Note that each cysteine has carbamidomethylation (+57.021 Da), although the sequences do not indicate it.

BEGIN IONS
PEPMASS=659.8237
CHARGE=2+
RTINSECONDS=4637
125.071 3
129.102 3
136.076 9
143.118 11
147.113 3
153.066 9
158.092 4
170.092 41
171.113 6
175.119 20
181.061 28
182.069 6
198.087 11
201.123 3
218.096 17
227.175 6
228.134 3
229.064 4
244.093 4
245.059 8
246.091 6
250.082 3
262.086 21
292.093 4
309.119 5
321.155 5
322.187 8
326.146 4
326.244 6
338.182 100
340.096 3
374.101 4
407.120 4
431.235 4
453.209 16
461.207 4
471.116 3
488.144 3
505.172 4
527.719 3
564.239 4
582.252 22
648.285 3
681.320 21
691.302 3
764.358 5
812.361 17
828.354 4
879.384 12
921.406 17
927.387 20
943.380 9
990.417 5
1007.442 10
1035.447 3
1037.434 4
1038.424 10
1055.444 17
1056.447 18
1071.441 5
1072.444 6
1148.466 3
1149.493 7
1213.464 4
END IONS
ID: LGLNPNADSDFR - likely
Measured neutral mass: 1317.633 Da
Assignments:
a2: 143.118
y1-NH3: 158.092
b2: 171.113
y1: 175.119
y2: 322.187
y8 2+: 461.207
y8: 921.406
y9: 1035.447

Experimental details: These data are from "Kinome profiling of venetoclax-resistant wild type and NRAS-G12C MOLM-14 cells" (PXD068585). The origin of the sample is Homo sapiens. Experimental condition: strain: MOLM-14; material: cells; genotype: NRAS G12C; extract: multiplexed kinase inhibitor bead enrichment. Proteins were cut into peptides with trypsin. Tandem mass spectra were obtained on Q Exactive HF by means of HCD fragmentation.